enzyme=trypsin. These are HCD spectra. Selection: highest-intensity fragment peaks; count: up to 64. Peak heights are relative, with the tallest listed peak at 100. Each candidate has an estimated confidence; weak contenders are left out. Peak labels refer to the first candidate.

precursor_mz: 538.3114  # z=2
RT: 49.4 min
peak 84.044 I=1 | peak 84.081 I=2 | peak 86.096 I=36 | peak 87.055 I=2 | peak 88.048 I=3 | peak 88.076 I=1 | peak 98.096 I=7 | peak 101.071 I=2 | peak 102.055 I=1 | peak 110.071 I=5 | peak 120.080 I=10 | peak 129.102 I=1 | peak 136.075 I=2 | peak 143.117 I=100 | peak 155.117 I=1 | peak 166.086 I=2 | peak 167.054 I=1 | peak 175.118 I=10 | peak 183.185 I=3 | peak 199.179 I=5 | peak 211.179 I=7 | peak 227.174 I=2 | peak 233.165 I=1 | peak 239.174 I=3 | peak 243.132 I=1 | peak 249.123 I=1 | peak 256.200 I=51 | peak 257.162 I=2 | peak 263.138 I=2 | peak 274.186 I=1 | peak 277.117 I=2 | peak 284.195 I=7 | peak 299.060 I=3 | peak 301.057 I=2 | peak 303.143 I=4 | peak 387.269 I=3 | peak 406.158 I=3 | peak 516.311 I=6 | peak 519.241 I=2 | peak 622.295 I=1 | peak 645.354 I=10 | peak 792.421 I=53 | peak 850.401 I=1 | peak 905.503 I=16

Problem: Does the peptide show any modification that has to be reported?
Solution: Yes, it has carbamidomethylation on the N-terminus.

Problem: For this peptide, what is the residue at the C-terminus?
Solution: Residue: arginine (R).

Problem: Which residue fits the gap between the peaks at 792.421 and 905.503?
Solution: Observed 113.082, residue mass 113.084, matched to leucine or isoleucine (L/I).

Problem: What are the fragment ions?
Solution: 175.12 y1 +R, 274.19 y2 +V, 387.27 y3 +L, 516.31 y4 +E, 645.35 y5 +E, 792.42 y6 +F, 905.50 y7 +L, 284.20 b2 +[Carbamidomethyl]-LL, 257.16 y2-17, 143.12 a1, 256.20 a2, 243.13 int EL, 249.12 int FE-28, 277.12 int FE, 406.16 int FEE, 519.24 int LFEE, 84.04 Imm-E-18, 86.10 Imm-L/I, 102.06 Imm-E, 120.08 Imm-F

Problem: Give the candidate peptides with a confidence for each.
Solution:
1. [Carbamidomethyl]-LLFEELVR, probability 0.90

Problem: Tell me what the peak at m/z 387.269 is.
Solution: m/z 387.269 represents y3, namely the last 3 residues (LVR), charge 1+.

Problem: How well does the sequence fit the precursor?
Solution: The calculated m/z is 538.3109, so the error is +0.8 ppm.

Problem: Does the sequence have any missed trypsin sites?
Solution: There are none.

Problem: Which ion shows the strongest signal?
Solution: The ion observed at m/z 143.117 is a1. It represents the first residue (L), charge 1+, minus CO.